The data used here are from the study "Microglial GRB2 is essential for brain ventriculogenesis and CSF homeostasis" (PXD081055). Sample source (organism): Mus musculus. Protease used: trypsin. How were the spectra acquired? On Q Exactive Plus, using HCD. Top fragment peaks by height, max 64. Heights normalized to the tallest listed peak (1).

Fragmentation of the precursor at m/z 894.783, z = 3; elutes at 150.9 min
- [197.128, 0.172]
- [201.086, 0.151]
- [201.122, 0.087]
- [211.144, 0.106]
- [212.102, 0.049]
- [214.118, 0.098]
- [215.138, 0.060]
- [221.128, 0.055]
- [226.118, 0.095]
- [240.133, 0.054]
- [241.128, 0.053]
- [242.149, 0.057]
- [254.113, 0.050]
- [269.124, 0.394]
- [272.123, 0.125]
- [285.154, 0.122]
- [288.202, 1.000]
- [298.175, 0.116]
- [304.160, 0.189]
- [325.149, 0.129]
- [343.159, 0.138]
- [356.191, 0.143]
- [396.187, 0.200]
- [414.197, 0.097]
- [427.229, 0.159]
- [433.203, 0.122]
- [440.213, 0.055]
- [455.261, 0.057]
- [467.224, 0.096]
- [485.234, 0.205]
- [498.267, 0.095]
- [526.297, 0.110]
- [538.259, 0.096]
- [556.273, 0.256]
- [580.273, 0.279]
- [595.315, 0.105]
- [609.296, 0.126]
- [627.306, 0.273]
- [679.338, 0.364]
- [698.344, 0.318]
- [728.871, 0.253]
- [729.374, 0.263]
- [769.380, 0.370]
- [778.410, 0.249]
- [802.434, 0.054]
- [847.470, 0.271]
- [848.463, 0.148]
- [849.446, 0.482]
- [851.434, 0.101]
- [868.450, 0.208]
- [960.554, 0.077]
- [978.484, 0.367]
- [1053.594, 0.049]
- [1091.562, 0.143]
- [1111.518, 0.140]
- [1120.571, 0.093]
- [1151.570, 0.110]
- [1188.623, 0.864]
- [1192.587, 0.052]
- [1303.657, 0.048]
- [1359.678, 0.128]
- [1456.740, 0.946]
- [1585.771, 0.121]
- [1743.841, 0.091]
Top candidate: EAAAAAAAAAVASAEPGNPLEAVVFEER (99%)
Modified residues: none; Elemental formula: C116H184N32O41; Calculated monoisotopic mass: 2681.3297 Da; Backbone bonds with an ion: 23 of 27; Organism: Mus musculus; Observed mass: 2681.327 Da; Order not shown by the fragments: E1-A2, S13-A14, G17-N18, E27-R28
Explained peaks: y2 (304.160), y3 (433.203), y4 (580.273), y5 (679.338), y6 (778.410), y7 (849.446), y8 (978.484), y9 (1091.562), y10 (1188.623), y12 (1359.678), y13 (1456.740), y13++ (728.871), y14 (1585.771), y16 (1743.841), b2 (201.086), b3 (272.123), b4 (343.159), b5 (414.197), b6 (485.234), b7 (556.273), b8 (627.306), b9 (698.344), b10 (769.380), b11 (868.450), b3-H2O (254.113), b4-H2O (325.149), b5-H2O (396.187), b6-H2O (467.224), b7-H2O (538.259), b8-H2O (609.296), internal PL (211.144), internal NP (212.102), internal AAA (214.118), internal AAV (242.149), internal PGN (269.124), internal AAAA (285.154), y13++ 13C (729.374)